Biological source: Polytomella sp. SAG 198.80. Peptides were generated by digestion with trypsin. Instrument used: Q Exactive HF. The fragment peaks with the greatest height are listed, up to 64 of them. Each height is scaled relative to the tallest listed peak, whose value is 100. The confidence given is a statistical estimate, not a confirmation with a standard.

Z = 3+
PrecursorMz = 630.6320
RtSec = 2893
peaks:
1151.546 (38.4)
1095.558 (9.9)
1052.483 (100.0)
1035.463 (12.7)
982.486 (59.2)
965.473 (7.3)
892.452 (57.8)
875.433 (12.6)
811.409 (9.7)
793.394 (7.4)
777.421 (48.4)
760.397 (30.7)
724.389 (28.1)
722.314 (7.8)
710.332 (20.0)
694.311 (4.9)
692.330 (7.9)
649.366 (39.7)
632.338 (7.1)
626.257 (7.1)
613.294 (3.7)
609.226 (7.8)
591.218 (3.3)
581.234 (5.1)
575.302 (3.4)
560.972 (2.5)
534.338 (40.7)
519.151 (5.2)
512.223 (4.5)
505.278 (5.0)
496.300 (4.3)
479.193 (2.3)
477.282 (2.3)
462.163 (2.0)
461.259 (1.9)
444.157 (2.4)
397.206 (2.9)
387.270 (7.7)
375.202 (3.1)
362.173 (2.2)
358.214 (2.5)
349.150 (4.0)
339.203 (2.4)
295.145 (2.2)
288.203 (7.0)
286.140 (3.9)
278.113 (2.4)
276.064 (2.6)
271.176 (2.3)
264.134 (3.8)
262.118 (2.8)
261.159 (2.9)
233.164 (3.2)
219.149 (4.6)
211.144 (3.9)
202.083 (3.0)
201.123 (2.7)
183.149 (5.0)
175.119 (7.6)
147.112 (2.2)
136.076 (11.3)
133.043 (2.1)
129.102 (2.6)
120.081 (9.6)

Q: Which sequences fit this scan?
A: GGYSNFLVC[Carbamidomethyl]DQDFVLR
Conf.: confident

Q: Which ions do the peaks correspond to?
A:
120.081: immonium F
133.043: immonium C(cam)
136.076: immonium Y
175.119: y1+
202.083: SN internal
233.164: FL-CO internal
261.159: FL internal
262.118: NF internal
271.176: y2-NH3+
276.064: C[Carbamidomethyl]D internal
278.113: b3+
288.203: y2+
349.150: SNF internal
362.173: DFV internal
375.202: NFL internal
387.270: y3+
462.163: b5-NH3+
479.193: b5+
519.151: C[Carbamidomethyl]DQD internal
534.338: y4+
609.226: b6-NH3+
626.257: b6+
632.338: y5-NH3+
649.366: y5+
722.314: b7-NH3+
760.397: y6-NH3+
777.421: y6+
875.433: y7-NH3+
892.452: y7+
1035.463: y8-NH3+
1052.483: y8+
1151.546: y9+

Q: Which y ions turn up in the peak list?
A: y1, y2, y3, y4, y5, y6, y7, y8 and y9.

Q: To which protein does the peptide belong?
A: Enoyl reductase (ER) domain-containing protein (PPAR00522_LOCUS9525, A0A7S0UZI6, Polytomella parva), residues 206 to 221.

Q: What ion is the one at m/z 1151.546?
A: That peak, m/z 1151.546, is y9+: the last 9 residues (VCDQDFVLR), charge 1+.